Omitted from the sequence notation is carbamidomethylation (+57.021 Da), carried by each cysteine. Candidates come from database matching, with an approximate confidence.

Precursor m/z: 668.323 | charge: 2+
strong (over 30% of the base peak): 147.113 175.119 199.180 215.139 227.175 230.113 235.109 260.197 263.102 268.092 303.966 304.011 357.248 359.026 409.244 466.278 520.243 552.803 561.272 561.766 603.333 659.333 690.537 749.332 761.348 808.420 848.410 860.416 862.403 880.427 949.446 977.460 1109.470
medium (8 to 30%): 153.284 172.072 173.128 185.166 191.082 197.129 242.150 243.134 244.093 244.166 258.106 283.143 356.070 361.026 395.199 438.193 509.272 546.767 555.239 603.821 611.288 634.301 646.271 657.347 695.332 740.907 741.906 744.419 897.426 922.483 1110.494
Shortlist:
- LLCSIDNVCNK - high, 99%
Monoisotopic mass: 1334.6323 Da
Bond coverage: 6 of 10
Taxon: Bos taurus
Neutral mass: 1334.631 Da
Labelled peaks: {"y1+": 147.11, "a2+": 199.18, "b2+": 227.18, "y9++": 555.24, "y5+": 634.30, "y6+": 749.33, "y7+": 862.40, "y8+": 949.45, "y9+": 1109.47}

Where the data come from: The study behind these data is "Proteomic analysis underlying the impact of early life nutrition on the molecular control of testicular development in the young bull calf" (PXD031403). The sample originates from Bos taurus. Recorded for this sample: material: testes parenchyma. The digest was prepared with trypsin. Instrument: Q Exactive; fragmentation: HCD.